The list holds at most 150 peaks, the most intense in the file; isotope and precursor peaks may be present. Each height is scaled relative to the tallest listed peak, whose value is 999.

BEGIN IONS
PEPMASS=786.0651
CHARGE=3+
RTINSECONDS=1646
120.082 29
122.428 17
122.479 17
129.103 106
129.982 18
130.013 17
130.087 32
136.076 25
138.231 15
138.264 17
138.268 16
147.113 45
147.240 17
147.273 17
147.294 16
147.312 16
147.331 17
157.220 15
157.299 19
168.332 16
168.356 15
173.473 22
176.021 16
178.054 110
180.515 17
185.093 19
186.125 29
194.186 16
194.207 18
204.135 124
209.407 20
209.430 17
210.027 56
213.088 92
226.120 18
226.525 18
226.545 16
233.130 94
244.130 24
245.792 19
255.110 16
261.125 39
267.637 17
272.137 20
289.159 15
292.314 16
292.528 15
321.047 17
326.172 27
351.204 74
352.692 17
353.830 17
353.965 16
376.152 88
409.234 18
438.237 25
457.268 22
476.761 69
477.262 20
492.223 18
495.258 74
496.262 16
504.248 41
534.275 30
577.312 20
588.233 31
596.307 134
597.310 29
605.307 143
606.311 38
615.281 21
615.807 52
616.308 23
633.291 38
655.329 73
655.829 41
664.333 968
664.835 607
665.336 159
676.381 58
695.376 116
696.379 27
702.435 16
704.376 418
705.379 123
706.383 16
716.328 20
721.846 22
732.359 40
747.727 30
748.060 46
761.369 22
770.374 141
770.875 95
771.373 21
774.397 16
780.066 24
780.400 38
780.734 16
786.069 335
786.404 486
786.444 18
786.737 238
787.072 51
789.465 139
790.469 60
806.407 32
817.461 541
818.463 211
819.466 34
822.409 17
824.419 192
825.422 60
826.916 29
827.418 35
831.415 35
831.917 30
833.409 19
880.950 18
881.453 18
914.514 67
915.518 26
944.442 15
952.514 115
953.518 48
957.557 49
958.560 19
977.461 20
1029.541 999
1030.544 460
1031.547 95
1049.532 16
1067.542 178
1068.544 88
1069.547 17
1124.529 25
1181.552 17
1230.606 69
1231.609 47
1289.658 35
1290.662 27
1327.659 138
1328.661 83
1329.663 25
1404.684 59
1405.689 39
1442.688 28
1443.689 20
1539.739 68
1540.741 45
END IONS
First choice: DRGYIVLPDPYDKEVTGSFGK [confident]
Chemical formula: C107H162N26O34
Backbone bonds with an ion: 19 of 20
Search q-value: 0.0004
Taxon: Kuenenia stuttgartiensis
Residues whose order the peaks leave open: G3-Y4
Ions assigned:
147.113  y1
204.135  y2
351.204  y3
438.237  y4
495.258  y5
596.307  y6
695.376  y7
824.419  y8
952.514  y9
476.761  y9^2
1067.542  y10
534.275  y10^2
1230.606  y11
615.807  y11^2
1327.659  y12
664.333  y12^2
1442.688  y13
721.846  y13^2
1539.739  y14
770.374  y14^2
826.916  y15^2
747.727  y20^3
272.137  b2
492.223  b4
605.307  b5
704.376  b6
352.692  b6^2
817.461  b7
409.234  b7^2
914.514  b8
1029.541  b9
1289.658  b11
1404.684  b12
831.415  b14^2
880.950  b15^2
129.103  y1-H2O
130.087  y1-NH3
186.125  y2-H2O
806.407  y8-H2O
1049.532  y10-H2O
655.329  y12-H2O^2
761.369  y14-H2O^2
255.110  b2-NH3
822.409  b14-H2O^2
577.312  a5
676.381  a6
789.465  a7
780.066  parent-H2O^3
780.400  parent-NH3^3
786.069  parent^3
185.093  PD-CO internal
213.088  PD internal
233.130  PY-CO internal
244.130  DK internal
261.125  PY internal
326.172  LPD internal
376.152  DPY internal
504.248  PYDK internal
588.233  PDPYD internal
633.291  PYDKE internal
716.328  PDPYDK internal
732.359  PYDKEV internal
120.082  imm. F
136.076  imm. Y
477.262  y9^2 M+1
496.262  y5 M+1
597.310  y6 M+1
606.311  b5 M+1
616.308  y11^2 M+1
655.829  y12-H2O^2 M+1
664.835  y12^2 M+1
665.336  y12^2 M+2
696.379  y7 M+1
705.379  b6 M+1
706.383  b6 M+2
748.060  y20^3 M+1
770.875  y14^2 M+1
771.373  y14^2 M+2
780.734  parent-NH3^3 M+1
786.404  parent^3 M+1
786.737  parent^3 M+2
787.072  parent^3 M+3
790.469  a7 M+1
818.463  b7 M+1
819.466  b7 M+2
825.422  y8 M+1
827.418  y15^2 M+1
831.917  b14^2 M+1
881.453  b15^2 M+1
915.518  b8 M+1
953.518  y9 M+1
1030.544  b9 M+1
1031.547  b9 M+2
1068.544  y10 M+1
1069.547  y10 M+2
1231.609  y11 M+1
1290.662  b11 M+1
1328.661  y12 M+1
1329.663  y12 M+2
1405.689  b12 M+1
1443.689  y13 M+1
1540.741  y14 M+1

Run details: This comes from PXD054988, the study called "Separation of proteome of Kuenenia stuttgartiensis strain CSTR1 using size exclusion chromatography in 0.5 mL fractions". The sample was sourced from Candidatus Kuenenia stuttgartensis. Conditions of this sample: run type: fraction series; strain: CSTR1; material: cell extract; extract: size exclusion fraction F4 (0.5 mL); fraction: F4. Protein cleavage by trypsin. The measurements used Orbitrap Fusion as the mass spectrometer and HCD for fragmentation.